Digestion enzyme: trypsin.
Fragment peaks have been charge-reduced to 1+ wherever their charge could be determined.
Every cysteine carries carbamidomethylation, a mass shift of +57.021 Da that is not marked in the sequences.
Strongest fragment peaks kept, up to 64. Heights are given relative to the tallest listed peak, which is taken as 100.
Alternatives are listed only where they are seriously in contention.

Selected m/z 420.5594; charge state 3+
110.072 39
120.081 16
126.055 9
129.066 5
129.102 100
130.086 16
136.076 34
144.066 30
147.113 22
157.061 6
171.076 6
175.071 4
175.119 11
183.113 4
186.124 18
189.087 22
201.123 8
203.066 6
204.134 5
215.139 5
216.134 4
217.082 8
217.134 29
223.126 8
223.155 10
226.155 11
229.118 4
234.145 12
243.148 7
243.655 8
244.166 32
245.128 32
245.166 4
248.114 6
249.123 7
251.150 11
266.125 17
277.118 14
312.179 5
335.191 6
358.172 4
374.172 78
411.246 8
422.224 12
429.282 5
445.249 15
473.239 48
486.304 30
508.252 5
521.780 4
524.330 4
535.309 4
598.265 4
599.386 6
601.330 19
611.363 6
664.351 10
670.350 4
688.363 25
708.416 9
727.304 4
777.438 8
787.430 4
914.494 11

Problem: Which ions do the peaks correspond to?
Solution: {"y1": 147.11, "y2": 244.17, "y4": 429.28, "y5": 486.30, "y5++": 243.66, "y6": 601.33, "y7": 688.36, "y8": 787.43, "b2": 245.13, "b3": 374.17, "b4": 473.24, "y1-H2O": 129.10, "y1-NH3": 130.09, "y2-H2O": 226.16, "y7-H2O": 670.35, "a2": 217.13, "internal-DGGK": 358.17, "imm F": 120.08}

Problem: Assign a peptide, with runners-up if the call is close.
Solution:
1. PFEVVSDGGKPK, probability 0.99

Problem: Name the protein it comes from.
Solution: Heat shock 70 kDa protein cognate 4 (SFRICE003522.2, A0A2H1WFA2, Spodoptera frugiperda), residues 92 to 103 (other genes whose proteins hold it: 3).